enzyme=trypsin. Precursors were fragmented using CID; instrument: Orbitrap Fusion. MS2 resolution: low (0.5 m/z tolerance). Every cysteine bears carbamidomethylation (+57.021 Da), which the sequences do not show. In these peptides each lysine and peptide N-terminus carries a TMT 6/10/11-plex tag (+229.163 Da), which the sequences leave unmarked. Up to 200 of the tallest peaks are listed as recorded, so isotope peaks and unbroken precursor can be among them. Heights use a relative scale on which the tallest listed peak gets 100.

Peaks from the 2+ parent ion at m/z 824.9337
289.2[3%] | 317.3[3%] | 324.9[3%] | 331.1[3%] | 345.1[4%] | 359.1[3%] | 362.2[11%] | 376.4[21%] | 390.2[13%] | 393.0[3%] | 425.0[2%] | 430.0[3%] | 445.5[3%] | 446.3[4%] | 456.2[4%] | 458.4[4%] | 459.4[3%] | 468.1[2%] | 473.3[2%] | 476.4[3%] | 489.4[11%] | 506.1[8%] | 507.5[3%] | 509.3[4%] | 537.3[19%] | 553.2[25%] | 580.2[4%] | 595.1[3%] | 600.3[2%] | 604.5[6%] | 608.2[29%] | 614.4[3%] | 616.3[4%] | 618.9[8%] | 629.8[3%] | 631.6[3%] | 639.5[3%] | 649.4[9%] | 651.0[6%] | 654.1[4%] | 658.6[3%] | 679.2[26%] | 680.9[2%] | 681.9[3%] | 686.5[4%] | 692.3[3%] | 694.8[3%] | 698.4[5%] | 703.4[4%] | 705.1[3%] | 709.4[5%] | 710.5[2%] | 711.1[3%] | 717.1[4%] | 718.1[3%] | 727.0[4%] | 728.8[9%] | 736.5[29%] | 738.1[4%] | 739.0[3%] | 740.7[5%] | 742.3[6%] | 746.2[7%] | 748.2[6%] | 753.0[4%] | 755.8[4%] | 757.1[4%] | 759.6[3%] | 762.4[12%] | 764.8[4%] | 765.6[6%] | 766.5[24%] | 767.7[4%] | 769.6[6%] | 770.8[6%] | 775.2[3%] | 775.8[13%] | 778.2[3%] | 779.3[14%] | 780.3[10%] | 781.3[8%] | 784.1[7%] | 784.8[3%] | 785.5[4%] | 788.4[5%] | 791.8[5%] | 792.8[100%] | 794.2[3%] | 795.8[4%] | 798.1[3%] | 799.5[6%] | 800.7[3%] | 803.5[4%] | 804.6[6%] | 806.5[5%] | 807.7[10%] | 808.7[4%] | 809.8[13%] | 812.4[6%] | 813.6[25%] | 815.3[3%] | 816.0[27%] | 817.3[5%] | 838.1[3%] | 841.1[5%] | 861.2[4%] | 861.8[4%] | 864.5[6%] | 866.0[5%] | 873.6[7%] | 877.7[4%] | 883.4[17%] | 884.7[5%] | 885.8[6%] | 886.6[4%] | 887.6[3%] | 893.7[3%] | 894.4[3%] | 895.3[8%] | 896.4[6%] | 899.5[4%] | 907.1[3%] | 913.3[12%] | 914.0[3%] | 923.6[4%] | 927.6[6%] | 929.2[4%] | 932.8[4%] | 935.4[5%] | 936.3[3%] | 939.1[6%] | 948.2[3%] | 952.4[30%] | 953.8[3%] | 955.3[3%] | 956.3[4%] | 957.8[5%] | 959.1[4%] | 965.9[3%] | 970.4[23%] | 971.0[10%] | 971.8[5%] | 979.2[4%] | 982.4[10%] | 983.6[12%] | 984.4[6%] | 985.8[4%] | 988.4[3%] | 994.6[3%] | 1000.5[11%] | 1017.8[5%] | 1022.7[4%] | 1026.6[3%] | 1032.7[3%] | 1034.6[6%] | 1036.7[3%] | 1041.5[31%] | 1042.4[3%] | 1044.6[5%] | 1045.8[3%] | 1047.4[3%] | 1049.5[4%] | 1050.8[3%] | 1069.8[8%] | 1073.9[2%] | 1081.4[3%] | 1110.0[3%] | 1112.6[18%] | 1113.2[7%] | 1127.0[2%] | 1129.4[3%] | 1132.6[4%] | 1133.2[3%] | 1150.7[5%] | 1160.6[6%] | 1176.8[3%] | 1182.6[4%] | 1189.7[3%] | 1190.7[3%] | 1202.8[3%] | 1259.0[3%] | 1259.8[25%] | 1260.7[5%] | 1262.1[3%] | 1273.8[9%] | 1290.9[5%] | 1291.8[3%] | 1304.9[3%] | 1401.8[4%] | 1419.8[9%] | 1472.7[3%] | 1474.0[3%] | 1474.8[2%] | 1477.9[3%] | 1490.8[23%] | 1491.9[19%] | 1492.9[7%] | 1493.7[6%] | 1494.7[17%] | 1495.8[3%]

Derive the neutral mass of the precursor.
It comes to 1647.853 Da, via (m/z − 1.00728) × 2.

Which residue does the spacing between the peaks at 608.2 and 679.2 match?
They sit 71.0 apart, and that matches alanine (A) (residue mass 71.0).

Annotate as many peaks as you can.
376.4 y1 | 489.4 y2 | 649.4 y3 | 736.5 y4 | 883.4 y5 | 970.4 y6 | 1041.5 y7 | 1112.6 y8 | 1259.8 y9 | 390.2 b1 | 537.3 b2 | 608.2 b3 | 679.2 b4 | 766.5 b5 | 913.3 b6 | 1000.5 b7 | 1160.6 b8 | 1273.8 b9 | 952.4 y6-18 | 982.4 b7-18 | 362.2 a1 | 509.3 a2 | 816.0 prec-18^2 | 1042.4 y7 isotope | 1260.7 y9 isotope

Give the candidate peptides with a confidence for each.
CFAASFSCLK [99%]

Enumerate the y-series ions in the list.
y1, y2, y3, y4, y5, y6, y7, y8 and y9.